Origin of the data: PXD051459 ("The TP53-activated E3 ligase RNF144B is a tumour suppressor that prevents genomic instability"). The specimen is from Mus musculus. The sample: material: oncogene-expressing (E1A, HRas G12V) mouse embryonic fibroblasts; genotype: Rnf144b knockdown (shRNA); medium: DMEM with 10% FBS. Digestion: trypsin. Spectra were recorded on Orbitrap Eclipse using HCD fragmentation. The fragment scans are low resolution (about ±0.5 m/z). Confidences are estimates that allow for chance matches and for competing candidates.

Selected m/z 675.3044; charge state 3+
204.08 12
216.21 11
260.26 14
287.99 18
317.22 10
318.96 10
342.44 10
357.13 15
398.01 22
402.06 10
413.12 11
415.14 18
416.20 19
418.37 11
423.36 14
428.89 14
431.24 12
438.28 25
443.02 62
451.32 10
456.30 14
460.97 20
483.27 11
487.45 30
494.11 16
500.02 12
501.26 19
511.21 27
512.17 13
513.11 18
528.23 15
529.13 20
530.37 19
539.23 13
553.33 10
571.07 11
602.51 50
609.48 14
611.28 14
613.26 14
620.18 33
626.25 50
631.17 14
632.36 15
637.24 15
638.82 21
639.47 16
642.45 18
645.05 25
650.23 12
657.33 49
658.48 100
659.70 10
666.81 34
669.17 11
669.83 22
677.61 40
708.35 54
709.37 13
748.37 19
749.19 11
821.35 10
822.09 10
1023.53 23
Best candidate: RC(cam)TSDKPGVSDIPC(cam)C(cam)SGK
Probability correct: 0.99
Mods: carbamidomethylation on C2, carbamidomethylation on C14 and carbamidomethylation on C15
Precursor mass error: -0.4 ppm
Bond coverage: 11 of 17
Species: Mus musculus
Precursor neutral mass: 2022.891 Da
Residues the ladder does not order: R1-C2, S4-D5, G8-V9, S10-D11, C15-S16, G17-K18
Fragment matches: {"y2": 204.08, "y4": 451.32, "y5": 611.28, "y6": 708.35, "y7": 821.35, "y9": 1023.53, "y12^2": 638.82, "b2": 317.22, "b3": 418.37, "b5": 620.18, "b6": 748.37, "b7^2": 423.36, "b9^2": 501.26, "b11^2": 602.51, "y6 isotope": 709.37, "b6 isotope": 749.19}